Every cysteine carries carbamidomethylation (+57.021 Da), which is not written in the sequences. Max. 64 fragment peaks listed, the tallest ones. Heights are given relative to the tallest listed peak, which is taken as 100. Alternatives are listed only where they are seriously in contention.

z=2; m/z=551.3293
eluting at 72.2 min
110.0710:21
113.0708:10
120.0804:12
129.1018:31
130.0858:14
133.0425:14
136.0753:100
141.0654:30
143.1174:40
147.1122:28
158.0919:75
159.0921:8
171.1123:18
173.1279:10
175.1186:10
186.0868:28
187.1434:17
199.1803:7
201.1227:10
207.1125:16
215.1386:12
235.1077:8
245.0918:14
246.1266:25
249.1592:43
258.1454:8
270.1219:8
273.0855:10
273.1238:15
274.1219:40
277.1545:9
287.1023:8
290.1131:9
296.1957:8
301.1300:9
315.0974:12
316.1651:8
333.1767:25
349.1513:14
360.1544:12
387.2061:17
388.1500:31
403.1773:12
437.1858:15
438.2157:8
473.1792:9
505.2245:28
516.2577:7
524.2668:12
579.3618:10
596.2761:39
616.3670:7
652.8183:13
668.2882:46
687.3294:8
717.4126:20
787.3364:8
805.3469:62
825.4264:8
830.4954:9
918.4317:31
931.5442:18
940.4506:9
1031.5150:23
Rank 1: AVTLTLDIQK
Confidence: 90%
Molecular formula: C49H88N12O16
Calculated monoisotopic mass: 1100.6441 Da
Explained intensity: 15%
Bond coverage: 5 of 9
Neutral mass: 1100.644 Da
Order not shown by the fragments: A1-V2, L6-Q9
Peak annotations:
110.0710:21 n/a
113.0708:10 n/a
120.0804:12 n/a
129.1018:31 y1-H2O
130.0858:14 y1-NH3
133.0425:14 n/a
136.0753:100 n/a
141.0654:30 n/a
143.1174:40 a2
147.1122:28 y1
158.0919:75 n/a
159.0921:8 n/a
171.1123:18 b2
173.1279:10 n/a
175.1186:10 n/a
186.0868:28 n/a
187.1434:17 n/a
199.1803:7 n/a
201.1227:10 n/a
207.1125:16 n/a
215.1386:12 n/a
235.1077:8 n/a
245.0918:14 n/a
246.1266:25 n/a
249.1592:43 n/a
258.1454:8 y2-NH3
270.1219:8 n/a
273.0855:10 n/a
273.1238:15 n/a
274.1219:40 n/a
277.1545:9 n/a
287.1023:8 n/a
290.1131:9 n/a
296.1957:8 n/a
301.1300:9 n/a
315.0974:12 n/a
316.1651:8 n/a
333.1767:25 n/a
349.1513:14 n/a
360.1544:12 n/a
387.2061:17 n/a
388.1500:31 n/a
403.1773:12 n/a
437.1858:15 n/a
438.2157:8 n/a
473.1792:9 n/a
505.2245:28 n/a
516.2577:7 n/a
524.2668:12 n/a
579.3618:10 n/a
596.2761:39 n/a
616.3670:7 y5
652.8183:13 n/a
668.2882:46 n/a
687.3294:8 n/a
717.4126:20 y6
787.3364:8 n/a
805.3469:62 n/a
825.4264:8 n/a
830.4954:9 y7
918.4317:31 n/a
931.5442:18 y8
940.4506:9 n/a
1031.5150:23 n/a

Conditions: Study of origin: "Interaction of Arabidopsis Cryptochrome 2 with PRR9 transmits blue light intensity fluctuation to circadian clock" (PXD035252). Sampled organism(s): Arabidopsis thaliana. The study asks how blue light intensity reaches the Arabidopsis circadian clock, showing that CRY2 binds the clock protein PRR9 and limits its phosphorylation. Immunoprecipitation-mass spectrometry of PRR9-GFP from blue-light-exposed transgenic seedlings, in biological replicates, was used to map in vivo PRR9 phosphorylation sites. Experimental condition: genotype: PRR9:PRR9-GFP transgenic; material: seedlings; treatment: blue light 40 µmol m-2 s-1; time: 5 h blue light from ZT0 (ZT5); medium: MS medium with 3% sucrose; extract: GFP-Trap immunoprecipitation of PRR9-GFP, on-bead trypsin digest. Protease used: trypsin. Mass spectrometer Orbitrap Fusion Lumos, fragmentation HCD.